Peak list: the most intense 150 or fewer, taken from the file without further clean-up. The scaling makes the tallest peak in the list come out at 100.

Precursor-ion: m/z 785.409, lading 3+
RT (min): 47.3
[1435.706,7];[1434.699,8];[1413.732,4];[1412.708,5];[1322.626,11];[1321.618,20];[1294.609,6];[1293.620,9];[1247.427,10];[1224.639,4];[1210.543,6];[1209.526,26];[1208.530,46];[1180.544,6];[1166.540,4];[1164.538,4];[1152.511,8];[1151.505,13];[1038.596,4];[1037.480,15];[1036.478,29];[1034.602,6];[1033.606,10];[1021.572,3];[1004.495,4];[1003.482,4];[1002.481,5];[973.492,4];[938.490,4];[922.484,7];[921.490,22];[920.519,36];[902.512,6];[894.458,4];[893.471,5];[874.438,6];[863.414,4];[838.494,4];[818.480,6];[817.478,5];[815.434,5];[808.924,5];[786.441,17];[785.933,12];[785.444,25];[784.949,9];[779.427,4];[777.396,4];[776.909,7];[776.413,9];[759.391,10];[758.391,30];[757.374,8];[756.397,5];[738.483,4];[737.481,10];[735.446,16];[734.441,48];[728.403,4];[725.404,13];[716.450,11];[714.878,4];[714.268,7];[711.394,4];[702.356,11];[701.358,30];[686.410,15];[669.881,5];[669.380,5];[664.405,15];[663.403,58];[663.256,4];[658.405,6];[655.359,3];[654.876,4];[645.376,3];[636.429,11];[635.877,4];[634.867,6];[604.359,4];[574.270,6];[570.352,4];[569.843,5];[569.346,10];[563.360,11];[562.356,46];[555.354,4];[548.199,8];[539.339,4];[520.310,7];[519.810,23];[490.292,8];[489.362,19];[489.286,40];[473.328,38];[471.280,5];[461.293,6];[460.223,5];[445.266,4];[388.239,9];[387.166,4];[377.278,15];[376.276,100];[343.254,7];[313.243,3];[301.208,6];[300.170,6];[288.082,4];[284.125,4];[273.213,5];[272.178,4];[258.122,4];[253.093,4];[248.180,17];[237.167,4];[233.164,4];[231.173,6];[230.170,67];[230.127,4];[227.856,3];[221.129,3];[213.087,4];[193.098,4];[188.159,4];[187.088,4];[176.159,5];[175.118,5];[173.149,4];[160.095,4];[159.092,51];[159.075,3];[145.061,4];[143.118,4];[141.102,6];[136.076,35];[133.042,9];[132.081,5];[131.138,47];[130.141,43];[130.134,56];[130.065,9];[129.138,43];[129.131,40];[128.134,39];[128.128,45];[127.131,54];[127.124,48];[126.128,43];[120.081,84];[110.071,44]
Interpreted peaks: 126.128 -> reporter ion | 127.124 -> reporter ion | 127.131 -> reporter ion | 128.128 -> reporter ion | 128.134 -> reporter ion | 129.131 -> reporter ion | 129.138 -> reporter ion | 130.134 -> reporter ion | 130.141 -> reporter ion | 131.138 -> reporter ion | 136.076 -> Y immonium | 159.092 -> W immonium | 160.095 -> W immonium M+1 | 213.087 -> internal-PN(+0.98) | 230.127 -> internal-WA-CO | 230.170 -> cleaved tag | 231.173 -> cleaved tag M+1 | 258.122 -> internal-WA | 272.178 -> internal-IW-CO | 273.213 -> a1 | 288.082 -> internal-DN(+0.98)G | 300.170 -> internal-IW | 301.208 -> b1 | 376.276 -> y1 | 377.278 -> y1 M+1 | 388.239 -> b2 | 461.293 -> a3 | 471.280 -> b3-H2O | 489.286 -> b3 | 490.292 -> b3 M+1 | 548.199 -> internal-PN(+0.98)GYD | 562.356 -> y2 | 563.360 -> y2 M+1 | 663.403 -> y3 | 664.405 -> y3 M+1 | 734.441 -> y4 | 735.446 -> y4 M+1 | 758.391 -> b6 | 759.391 -> b6 M+1 | 902.512 -> y5-H2O | 920.519 -> y5 | 1033.606 -> y6 | 1034.602 -> y6 M+1 | 1036.478 -> b8 | 1037.480 -> b8 M+1 | 1151.505 -> b9 | 1152.511 -> b9 M+1 | 1208.530 -> b10 | 1209.526 -> b10 M+1 | 1293.620 -> a11 | 1321.618 -> b11 | 1322.626 -> b11 M+1 | 1434.699 -> b12 | 1435.706 -> b12 M+1
Putative IDs:
#1 (+229.16)-ASTPN(+0.98)GYDN(+0.98)GIIWATWK(+229.16), firm, 98%
PTMs: a TMT 6/10/11-plex tag on the N-terminus, deamidation on N5, deamidation on N9 and a TMT 6/10/11-plex tag on K17
Backbone bonds with an ion: 13 of 16
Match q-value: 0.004

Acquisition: The sample was taken from Homo sapiens. Recorded for this sample: material: vitreous humor. Proteins were cut into peptides with trypsin. The spectra come from Orbitrap Exploris 480, and fragmentation was by HCD.